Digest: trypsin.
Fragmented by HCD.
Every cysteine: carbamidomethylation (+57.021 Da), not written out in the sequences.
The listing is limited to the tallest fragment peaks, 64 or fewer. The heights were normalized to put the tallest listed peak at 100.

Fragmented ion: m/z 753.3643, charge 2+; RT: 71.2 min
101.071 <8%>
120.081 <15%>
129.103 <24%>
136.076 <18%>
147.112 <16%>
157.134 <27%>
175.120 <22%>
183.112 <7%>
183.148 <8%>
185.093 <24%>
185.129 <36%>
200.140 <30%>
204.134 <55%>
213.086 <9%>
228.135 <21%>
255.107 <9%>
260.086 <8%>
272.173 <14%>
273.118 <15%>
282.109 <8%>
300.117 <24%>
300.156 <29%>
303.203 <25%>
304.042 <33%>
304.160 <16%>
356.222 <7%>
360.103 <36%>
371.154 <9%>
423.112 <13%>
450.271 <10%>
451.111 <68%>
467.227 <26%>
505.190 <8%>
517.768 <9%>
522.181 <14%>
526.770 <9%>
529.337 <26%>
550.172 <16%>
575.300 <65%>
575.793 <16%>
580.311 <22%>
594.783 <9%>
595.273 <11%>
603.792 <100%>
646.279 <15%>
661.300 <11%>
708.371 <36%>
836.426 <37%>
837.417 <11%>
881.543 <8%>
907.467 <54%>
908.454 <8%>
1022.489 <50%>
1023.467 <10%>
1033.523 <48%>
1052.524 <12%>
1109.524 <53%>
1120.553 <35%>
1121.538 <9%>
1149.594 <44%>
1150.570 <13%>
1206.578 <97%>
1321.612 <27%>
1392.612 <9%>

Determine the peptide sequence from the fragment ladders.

A precursor at m/z 753.3643 with charge 2+ means a neutral mass of 1504.714 Da.

y-ion series, C-terminus onward, starting at 19.018 (water plus a proton):
y1 175.120: +156.102 = R
y2 304.160: +129.040 = E
y3 467.227: +163.067 = Y
y4 580.311: +113.084 = L/I
y5 708.371: +128.060 = Q
y6 836.426: +128.055 = Q
y7 907.467: +71.041 = A
y8 1022.489: +115.022 = D
y9 1109.524: +87.035 = S
y10 1206.578: +97.054 = P
y11 1321.612: +115.034 = D
Gap from the last y ion to MH+: 184.11 = a mass that would fit A + L/I

The b-ion series, read from the N-terminus, with a start of 1.007 (one proton):
b2 185.129: +184.122 = a mass that would fit A + L/I
b3 300.156: +115.027 = D

Together the steps give (184.122 Da)DPSDAQQLYER, with each open stretch written as its mass. Mass does not tell L from I, so L stands for either.

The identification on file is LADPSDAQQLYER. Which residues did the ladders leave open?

184.122: LA, 184.121 by calculation
Calculated mass 1504.716 Da; observed 1504.714 Da.

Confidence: high, 99%
Fragment matches: 175.120 y1, 304.160 y2, 467.227 y3, 580.311 y4, 708.371 y5, 836.426 y6, 907.467 y7, 1022.489 y8, 1109.524 y9, 1206.578 y10, 603.792 y10++, 1321.612 y11, 661.300 y11++, 185.129 b2, 300.156 b3, 594.783 y10-H2O++, 595.273 y10-NH3++, 157.134 a2, 185.093 internal-PS, 213.086 internal-DP, 282.109 internal-DPS-H2O, 300.117 internal-DPS, 371.154 internal-ADPS, 101.071 immonium Q, 136.076 immonium Y